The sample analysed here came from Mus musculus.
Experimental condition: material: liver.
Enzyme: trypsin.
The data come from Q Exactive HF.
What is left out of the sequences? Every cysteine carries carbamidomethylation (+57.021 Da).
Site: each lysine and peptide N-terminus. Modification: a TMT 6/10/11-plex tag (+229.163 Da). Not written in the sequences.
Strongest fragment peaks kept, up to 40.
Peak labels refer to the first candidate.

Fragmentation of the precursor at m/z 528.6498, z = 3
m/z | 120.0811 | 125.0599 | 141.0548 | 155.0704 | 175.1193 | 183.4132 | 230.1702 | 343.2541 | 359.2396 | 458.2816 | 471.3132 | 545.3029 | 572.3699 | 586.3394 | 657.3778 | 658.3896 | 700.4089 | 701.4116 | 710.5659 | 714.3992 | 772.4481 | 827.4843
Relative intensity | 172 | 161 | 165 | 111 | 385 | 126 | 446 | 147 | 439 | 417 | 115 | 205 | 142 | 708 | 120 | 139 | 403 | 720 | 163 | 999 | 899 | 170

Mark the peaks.
175.1193 y1+, 230.1702 tag ion, 343.2541 b1+, 359.2396 y3+, 471.3132 b2+, 545.3029 y5+, 586.3394 b3+, 657.3778 b4+, 658.3896 y6+, 714.3992 b5+, 827.4843 b6+

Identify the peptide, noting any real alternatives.
* IQDAGLVLADALR, probability 0.99